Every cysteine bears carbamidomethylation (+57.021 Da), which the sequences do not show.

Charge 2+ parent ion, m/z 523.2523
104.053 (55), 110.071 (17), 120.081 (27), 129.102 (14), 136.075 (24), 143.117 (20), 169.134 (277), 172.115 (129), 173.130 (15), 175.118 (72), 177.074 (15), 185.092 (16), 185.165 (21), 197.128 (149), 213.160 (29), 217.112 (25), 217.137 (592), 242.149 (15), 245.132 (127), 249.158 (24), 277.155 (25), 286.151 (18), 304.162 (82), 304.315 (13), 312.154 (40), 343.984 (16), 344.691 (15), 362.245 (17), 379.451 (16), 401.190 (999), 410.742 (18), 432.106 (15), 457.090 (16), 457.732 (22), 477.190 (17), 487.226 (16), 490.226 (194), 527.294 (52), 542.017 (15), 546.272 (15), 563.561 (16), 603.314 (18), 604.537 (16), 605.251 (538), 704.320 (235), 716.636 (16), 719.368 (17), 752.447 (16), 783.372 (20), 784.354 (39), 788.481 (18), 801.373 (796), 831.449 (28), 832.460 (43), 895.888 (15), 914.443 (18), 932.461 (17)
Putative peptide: MLPVDGEER
P(correct): 0.99
Calculated mass: 1044.4910 Da
Precursor mass error: -0.9 ppm
Bonds covered: 7 of 8
Neutral mass: 1044.490 Da
Residues the ladder does not order: G6-E7
Peak annotations:
- immonium M, 104.053
- int(PV-CO), 169.134
- y1, 175.118
- int(PV), 197.128
- a2, 217.137
- b2, 245.132
- y2-H2O, 286.151
- y2, 304.162
- int(PVD), 312.154
- y7^2, 401.190
- y8^2, 457.732
- y4, 490.226
- y5, 605.251
- y6, 704.320
- y7-NH3, 784.354
- y7, 801.373

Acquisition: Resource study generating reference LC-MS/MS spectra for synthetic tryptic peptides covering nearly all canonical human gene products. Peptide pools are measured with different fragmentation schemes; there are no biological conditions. Sample conditions: run type: standard. The fragmentation method was HCD. Source: synthetic peptides.